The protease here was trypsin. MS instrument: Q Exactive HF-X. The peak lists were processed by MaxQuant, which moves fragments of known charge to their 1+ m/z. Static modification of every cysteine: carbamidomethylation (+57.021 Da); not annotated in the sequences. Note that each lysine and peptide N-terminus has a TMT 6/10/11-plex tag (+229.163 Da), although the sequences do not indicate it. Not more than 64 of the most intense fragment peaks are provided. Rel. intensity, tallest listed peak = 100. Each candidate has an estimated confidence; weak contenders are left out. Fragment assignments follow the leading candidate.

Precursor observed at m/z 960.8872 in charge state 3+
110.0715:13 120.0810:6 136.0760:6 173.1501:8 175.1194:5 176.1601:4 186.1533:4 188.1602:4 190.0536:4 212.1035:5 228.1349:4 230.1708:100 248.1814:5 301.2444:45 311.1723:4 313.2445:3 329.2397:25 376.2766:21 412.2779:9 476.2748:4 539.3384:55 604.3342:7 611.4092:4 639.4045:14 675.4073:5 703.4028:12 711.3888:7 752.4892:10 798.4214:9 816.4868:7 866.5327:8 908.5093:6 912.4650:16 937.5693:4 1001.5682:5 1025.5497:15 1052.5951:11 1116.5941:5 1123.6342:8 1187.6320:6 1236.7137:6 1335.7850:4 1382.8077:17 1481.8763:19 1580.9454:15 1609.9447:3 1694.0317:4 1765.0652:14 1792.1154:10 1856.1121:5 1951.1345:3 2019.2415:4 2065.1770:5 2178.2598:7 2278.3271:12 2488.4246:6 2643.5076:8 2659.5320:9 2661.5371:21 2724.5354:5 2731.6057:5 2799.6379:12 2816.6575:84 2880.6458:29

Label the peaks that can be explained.
376.2766: y1
539.3384: y2
711.3888: y4
798.4214: y5
912.4650: y6
1025.5497: y7
1382.8077: y8
1481.8763: y9
1580.9454: y10
1694.0317: y11
1765.0652: y12
1951.1345: y14
2065.1770: y15
2178.2598: y16
329.2397: b1
476.2748: b2
604.3342: b3
703.4028: b4
816.4868: b5
1001.5682: b7
1116.5941: b8
1187.6320: b9
1856.1121: b13
2488.4246: y19-CH4SO
412.2779: b2-CH4SO
639.4045: b4-CH4SO
752.4892: b5-CH4SO
866.5327: b6-CH4SO
937.5693: b7-CH4SO
1052.5951: b8-CH4SO
1123.6342: b9-CH4SO
1236.7137: b10-CH4SO
1335.7850: b11-CH4SO
1792.1154: b13-CH4SO
2019.2415: b15-CH4SO
2278.3271: b18-CH4SO
301.2444: a1
675.4073: a4
2880.6458: p
228.1349: int. QV
136.0760: imm Y
230.1708: cleaved tag

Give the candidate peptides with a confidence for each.
1. VM(+15.99)QVLNADAIVVKLNSGDYK | high

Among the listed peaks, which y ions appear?
y1, y2, y4, y5, y6, y7, y8, y9, y10, y11, y12, y14, y15 and y16.

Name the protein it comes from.
Staphylococcal nuclease domain-containing protein 1 (SND1, Q7KZF4), residues 347 to 366.